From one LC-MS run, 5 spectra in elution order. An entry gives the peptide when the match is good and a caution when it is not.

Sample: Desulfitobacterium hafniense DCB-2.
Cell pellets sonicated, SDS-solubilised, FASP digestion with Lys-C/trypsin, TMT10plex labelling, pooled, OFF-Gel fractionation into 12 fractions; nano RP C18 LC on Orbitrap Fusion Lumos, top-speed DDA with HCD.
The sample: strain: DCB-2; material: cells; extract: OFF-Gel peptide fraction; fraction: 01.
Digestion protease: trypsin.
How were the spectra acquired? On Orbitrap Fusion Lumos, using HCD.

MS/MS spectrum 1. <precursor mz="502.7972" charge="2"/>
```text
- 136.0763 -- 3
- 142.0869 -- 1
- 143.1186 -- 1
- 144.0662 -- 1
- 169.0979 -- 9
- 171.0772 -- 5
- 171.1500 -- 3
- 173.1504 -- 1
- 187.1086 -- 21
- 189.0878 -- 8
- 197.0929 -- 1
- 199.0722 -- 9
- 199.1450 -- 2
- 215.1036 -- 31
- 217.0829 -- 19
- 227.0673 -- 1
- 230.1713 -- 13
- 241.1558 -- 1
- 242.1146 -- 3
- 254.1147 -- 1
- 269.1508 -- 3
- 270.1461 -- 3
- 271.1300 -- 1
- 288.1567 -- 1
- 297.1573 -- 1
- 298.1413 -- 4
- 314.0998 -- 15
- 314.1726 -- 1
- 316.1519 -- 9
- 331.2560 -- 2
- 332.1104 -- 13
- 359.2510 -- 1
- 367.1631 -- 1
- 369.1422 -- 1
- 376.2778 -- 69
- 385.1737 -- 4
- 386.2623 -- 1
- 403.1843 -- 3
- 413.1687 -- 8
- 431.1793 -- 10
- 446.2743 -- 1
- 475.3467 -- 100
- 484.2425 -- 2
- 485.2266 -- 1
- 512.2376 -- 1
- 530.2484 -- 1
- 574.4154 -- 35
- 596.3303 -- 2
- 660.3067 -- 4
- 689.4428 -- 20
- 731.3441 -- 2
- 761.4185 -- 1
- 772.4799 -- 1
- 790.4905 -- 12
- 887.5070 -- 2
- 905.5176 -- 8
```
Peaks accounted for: 376.2778 [y1]; 475.3467 [y2]; 574.4154 [y3]; 689.4428 [y4]; 790.4905 [y5]; 905.5176 [y6]; 215.1036 [b2]; 316.1519 [b3]; 431.1793 [b4]; 530.2484 [b5]; 359.2510 [y1-NH3]; 772.4799 [y5-H2O]; 887.5070 [y6-H2O]; 197.0929 [b2-H2O]; 298.1413 [b3-H2O]; 413.1687 [b4-H2O]; 512.2376 [b5-H2O]; 187.1086 [a2]; 288.1567 [a3]; 403.1843 [a4]; 171.1500 [internal VV-CO]; 189.0878 [internal DT-CO]; 199.0722 [internal DT-H2O]; 199.1450 [internal VV]; 217.0829 [internal DT]; 314.0998 [internal DTD-H2O]; 314.1726 [internal DVV]; 332.1104 [internal DTD]; 230.1713 [tag ion]
Matches:
#1 VDTDVVK(+229.16), 0.99
PTMs: a TMT 6/10/11-plex tag on K7
Monoisotopic mass: 1003.5753 Da

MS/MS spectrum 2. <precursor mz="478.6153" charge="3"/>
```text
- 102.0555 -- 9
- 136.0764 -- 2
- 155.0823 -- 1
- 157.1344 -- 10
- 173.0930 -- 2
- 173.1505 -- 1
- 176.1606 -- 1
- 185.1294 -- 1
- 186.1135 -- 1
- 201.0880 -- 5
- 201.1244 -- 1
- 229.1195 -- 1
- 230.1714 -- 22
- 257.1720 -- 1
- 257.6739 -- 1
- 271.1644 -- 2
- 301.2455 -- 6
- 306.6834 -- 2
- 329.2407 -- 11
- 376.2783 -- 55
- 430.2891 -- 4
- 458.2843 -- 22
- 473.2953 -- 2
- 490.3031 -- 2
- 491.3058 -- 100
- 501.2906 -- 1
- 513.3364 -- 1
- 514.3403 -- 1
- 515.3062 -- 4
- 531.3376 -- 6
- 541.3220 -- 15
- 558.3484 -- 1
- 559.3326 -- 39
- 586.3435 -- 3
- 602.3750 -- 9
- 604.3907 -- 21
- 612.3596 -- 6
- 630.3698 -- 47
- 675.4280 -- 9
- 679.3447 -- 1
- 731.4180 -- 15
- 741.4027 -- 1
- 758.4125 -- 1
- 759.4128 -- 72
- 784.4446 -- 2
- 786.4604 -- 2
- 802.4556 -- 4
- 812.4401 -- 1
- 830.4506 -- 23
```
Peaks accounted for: 376.2783 [y1]; 491.3058 [y2]; 604.3907 [y3]; 675.4280 [y4]; 329.2407 [b1]; 458.2843 [b2]; 559.3326 [b3]; 630.3698 [b4]; 759.4128 [b5]; 830.4506 [b6]; 473.2953 [y2-H2O]; 786.4604 [y5-H2O]; 541.3220 [b3-H2O]; 612.3596 [b4-H2O]; 741.4027 [b5-H2O]; 812.4401 [b6-H2O]; 301.2455 [a1]; 430.2891 [a2]; 531.3376 [a3]; 602.3750 [a4]; 731.4180 [a5]; 802.4556 [a6]; 155.0823 [internal TA-H2O]; 157.1344 [internal AI-CO]; 173.0930 [internal TA]; 185.1294 [internal AI]; 201.0880 [internal AE]; 201.1244 [internal IN(+0.98)-CO]; 229.1195 [internal IN(+0.98)]; 102.0555 [imm(E)]; 230.1714 [tag ion]
Matches:
#1 (+229.16)-VETAEAIN(+0.98)K(+229.16), 0.99
PTMs: a TMT 6/10/11-plex tag on the N-terminus, deamidation on N8 and a TMT 6/10/11-plex tag on K9
Monoisotopic mass: 1432.8179 Da

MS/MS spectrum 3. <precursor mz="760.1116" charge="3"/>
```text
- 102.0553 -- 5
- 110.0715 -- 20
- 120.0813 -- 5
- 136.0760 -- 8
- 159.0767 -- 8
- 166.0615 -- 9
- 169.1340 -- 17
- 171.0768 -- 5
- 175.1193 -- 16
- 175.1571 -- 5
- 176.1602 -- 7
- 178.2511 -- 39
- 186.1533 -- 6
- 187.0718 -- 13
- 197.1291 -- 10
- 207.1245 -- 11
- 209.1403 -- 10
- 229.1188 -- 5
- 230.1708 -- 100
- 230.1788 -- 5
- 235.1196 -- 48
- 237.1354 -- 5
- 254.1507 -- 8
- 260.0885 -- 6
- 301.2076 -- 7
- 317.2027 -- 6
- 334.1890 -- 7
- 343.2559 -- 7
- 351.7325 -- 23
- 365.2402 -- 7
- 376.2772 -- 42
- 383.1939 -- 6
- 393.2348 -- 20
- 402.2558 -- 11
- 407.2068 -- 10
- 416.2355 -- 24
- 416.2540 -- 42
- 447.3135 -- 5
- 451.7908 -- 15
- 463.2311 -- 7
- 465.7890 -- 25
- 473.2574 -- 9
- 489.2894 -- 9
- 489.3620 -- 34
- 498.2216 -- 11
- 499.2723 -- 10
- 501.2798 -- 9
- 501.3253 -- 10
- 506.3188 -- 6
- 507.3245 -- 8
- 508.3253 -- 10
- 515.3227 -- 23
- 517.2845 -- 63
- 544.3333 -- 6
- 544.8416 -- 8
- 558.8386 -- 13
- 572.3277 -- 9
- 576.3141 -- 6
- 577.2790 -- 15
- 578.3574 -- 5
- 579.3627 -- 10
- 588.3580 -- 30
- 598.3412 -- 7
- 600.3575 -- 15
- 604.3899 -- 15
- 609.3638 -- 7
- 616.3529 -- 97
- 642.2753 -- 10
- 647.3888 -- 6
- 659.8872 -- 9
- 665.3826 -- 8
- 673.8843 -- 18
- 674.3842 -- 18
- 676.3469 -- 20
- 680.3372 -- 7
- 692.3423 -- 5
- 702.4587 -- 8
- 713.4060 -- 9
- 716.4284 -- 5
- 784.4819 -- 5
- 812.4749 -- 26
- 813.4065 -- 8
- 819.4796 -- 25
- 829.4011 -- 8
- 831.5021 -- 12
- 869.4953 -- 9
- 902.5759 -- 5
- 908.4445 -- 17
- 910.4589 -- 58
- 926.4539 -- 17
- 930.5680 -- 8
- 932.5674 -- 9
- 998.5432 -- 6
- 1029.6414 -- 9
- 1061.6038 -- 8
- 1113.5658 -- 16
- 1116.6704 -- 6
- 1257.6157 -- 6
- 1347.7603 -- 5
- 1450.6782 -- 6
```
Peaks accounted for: 376.2772 [y1]; 489.3620 [y2]; 604.3899 [y3]; 819.4796 [y5]; 932.5674 [y6]; 1061.6038 [y7]; 702.4587 [b2]; 351.7325 [b2^2+]; 831.5021 [b3]; 416.2540 [b3^2+]; 930.5680 [b4]; 465.7890 [b4^2+]; 1029.6414 [b5]; 515.3227 [b5^2+]; 1116.6704 [b6]; 558.8386 [b6^2+]; 609.3638 [b7^2+]; 673.8843 [b8^2+]; 506.3188 [b5-H2O^2+]; 600.3575 [b7-H2O^2+]; 902.5759 [a4]; 102.0553 [imm(E)]; 230.1708 [tag ion]; 674.3842 [b8^2+ iso1]
Matches:
#1 (+229.16)-K(+229.16)DEVVSTELSQDLK(+229.16), 0.99
PTMs: a TMT 6/10/11-plex tag on the N-terminus, a TMT 6/10/11-plex tag on K1 and a TMT 6/10/11-plex tag on K14
Monoisotopic mass: 2277.3036 Da

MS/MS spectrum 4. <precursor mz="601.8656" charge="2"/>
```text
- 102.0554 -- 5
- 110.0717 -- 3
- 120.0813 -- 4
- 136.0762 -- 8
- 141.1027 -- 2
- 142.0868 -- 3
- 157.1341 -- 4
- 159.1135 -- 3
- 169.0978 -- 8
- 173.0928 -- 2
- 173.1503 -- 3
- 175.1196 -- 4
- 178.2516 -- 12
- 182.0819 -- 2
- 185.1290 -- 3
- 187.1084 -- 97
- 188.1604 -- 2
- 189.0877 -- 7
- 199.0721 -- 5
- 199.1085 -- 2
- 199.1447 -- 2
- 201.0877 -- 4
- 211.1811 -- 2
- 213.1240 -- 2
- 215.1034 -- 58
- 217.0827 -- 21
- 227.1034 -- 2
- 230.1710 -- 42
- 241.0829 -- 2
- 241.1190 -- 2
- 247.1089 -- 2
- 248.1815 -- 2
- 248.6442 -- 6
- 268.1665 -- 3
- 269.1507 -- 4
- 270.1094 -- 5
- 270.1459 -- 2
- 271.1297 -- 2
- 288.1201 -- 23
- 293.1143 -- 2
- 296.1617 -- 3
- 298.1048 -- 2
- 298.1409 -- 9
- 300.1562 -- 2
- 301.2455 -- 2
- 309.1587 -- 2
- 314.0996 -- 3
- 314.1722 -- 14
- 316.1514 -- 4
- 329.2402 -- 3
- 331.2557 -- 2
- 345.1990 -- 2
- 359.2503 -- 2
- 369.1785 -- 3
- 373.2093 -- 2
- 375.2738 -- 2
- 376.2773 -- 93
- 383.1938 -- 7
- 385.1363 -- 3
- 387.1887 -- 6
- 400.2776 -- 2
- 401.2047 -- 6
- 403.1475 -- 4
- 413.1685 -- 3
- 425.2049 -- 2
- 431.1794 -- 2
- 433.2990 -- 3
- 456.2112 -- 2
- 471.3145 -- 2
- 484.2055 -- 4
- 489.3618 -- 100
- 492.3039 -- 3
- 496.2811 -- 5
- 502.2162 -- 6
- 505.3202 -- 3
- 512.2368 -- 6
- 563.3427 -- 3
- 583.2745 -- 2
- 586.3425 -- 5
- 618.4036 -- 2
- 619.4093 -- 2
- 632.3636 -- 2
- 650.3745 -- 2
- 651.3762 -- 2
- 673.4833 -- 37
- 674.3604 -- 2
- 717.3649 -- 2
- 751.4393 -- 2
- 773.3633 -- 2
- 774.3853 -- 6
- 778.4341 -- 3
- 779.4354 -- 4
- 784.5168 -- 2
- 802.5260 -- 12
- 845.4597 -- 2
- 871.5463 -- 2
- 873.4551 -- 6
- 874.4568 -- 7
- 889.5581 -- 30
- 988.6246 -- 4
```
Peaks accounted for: 376.2773 [y1]; 489.3618 [y2]; 673.4833 [y4]; 802.5260 [y5]; 889.5581 [y6]; 988.6246 [y7]; 215.1034 [b2]; 314.1722 [b3]; 401.2047 [b4]; 359.2503 [y1-NH3]; 784.5168 [y5-H2O]; 871.5463 [y6-H2O]; 296.1617 [b3-H2O]; 383.1938 [b4-H2O]; 512.2368 [b5-H2O]; 583.2745 [b6-H2O]; 187.1084 [a2]; 373.2093 [a4]; 157.1341 [internal AI-CO]; 173.0928 [internal EA-CO]; 185.1290 [internal AI]; 189.0877 [internal SE-CO]; 199.0721 [internal SE-H2O]; 199.1447 [internal VV]; 201.0877 [internal EA]; 217.0827 [internal SE]; 270.1094 [internal SEA-H2O]; 288.1201 [internal SEA]; 298.1409 [internal VSE-H2O]; 316.1514 [internal VSE]; 387.1887 [internal VSEA]; 102.0554 [imm(E)]; 230.1710 [tag ion]
Matches:
#1 DVVSEAILK(+229.16), 0.99
PTMs: a TMT 6/10/11-plex tag on K9
Monoisotopic mass: 1201.7121 Da

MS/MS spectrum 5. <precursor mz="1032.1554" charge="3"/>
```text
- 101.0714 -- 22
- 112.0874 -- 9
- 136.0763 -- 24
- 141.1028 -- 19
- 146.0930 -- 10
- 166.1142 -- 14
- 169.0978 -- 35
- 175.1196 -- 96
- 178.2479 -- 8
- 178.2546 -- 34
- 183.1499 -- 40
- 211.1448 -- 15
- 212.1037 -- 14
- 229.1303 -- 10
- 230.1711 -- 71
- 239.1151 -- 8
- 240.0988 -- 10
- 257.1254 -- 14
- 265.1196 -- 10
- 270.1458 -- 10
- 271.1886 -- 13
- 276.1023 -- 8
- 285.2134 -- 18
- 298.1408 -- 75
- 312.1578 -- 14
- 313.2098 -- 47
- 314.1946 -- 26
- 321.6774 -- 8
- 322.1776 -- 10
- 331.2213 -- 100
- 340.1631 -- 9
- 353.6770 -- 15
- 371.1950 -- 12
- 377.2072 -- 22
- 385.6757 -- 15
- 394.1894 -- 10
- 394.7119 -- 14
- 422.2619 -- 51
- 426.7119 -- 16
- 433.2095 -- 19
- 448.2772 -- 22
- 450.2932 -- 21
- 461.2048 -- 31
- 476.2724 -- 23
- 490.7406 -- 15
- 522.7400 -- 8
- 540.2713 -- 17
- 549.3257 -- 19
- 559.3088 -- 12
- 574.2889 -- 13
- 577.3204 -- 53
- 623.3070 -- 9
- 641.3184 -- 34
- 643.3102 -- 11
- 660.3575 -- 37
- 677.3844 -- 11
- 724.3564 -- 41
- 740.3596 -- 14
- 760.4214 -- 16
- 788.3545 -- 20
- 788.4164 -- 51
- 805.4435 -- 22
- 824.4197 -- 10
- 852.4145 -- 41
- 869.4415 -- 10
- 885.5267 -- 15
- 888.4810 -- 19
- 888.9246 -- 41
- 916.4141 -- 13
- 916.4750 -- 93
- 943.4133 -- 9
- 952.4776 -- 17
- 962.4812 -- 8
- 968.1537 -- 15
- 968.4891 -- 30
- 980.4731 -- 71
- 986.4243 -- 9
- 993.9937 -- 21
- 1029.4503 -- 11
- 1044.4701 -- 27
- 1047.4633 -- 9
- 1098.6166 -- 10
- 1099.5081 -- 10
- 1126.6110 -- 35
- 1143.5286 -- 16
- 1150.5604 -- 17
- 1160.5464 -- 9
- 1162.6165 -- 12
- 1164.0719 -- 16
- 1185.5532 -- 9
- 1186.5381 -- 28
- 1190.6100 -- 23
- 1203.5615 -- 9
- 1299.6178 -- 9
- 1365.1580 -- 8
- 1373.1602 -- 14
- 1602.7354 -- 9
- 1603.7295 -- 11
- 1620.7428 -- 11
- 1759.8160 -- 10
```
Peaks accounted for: 175.1196 [y1]; 331.2213 [y2]; 166.1142 [y2^2+]; 788.3545 [b4]; 916.4141 [b5]; 1044.4701 [b6]; 313.2098 [y2-H2O]; 314.1946 [y2-NH3]; 1203.5615 [y10-CH4SO]; 101.0714 [imm(Q)]; 112.0874 [imm(R-NH3)]; 136.0763 [imm(Y)]; 230.1711 [tag ion]
Matches:
#1 (+229.16)-M(+31.99)YTMQQPLPAEYLSLSEEEM(+15.99)DRR, 0.25
#2 (+229.16)-MYTM(+31.99)QQPLPAEYLSLSEEEM(+15.99)DRR, 0.05
The peaks do not settle the modification site.